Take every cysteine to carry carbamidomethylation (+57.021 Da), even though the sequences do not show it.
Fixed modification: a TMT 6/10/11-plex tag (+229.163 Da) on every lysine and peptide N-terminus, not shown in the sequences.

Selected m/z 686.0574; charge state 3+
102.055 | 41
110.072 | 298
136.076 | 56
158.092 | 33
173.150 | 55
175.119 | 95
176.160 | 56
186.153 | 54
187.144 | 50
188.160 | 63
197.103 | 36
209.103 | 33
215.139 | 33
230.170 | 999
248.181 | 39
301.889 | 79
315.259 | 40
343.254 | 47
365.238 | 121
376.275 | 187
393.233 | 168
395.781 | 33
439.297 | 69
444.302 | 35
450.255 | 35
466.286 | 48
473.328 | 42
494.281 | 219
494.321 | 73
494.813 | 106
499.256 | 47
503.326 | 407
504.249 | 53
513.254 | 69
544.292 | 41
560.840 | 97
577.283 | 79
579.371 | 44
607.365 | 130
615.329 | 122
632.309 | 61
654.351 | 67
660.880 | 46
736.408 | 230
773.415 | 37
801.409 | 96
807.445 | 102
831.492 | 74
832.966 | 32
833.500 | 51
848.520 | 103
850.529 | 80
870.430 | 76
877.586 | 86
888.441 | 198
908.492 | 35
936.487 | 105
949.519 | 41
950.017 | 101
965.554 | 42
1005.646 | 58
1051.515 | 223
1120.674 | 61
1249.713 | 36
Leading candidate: YTIEAEN[Deamidated]QSGKK
Certainty: almost certain, 99%
Not ruled out: -
PTMs: deamidation on N7
Chemical formula: C82[13C]12H153N18[15N]3O29
Precursor error: +2.3 ppm
Protein's organism: Mus musculus
Residues the ladder does not order: G10-K11
Fragment assignments: 102.055 immonium E, 136.076 immonium Y, 187.144 int(TI-CO), 215.139 int(TI), 230.170 intact tag, 365.238 a1, 376.275 y1, 393.233 b1, 395.781 y3 2+, 439.297 y4 2+, 466.286 a2, 494.281 b2, 494.321 y5-H2O 2+, 494.813 y5-NH3 2+, 503.326 y5 2+, 560.840 y6 2+, 579.371 a3, 607.365 b3, 660.880 y8 2+, 736.408 b4, 807.445 b5, 877.586 y4, 908.492 a6, 936.487 b6, 1005.646 y5, 1051.515 b7, 1120.674 y6, 1249.713 y7

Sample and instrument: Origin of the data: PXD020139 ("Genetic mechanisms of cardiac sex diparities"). The biological material was derived from Mus musculus. Experimental condition: material: heart; mixed conditions: sexes and strains or genotypes in one TMT set; fraction: 3. The sample was digested using trypsin. Peptides were fragmented with HCD and the spectra were recorded on Q Exactive HF.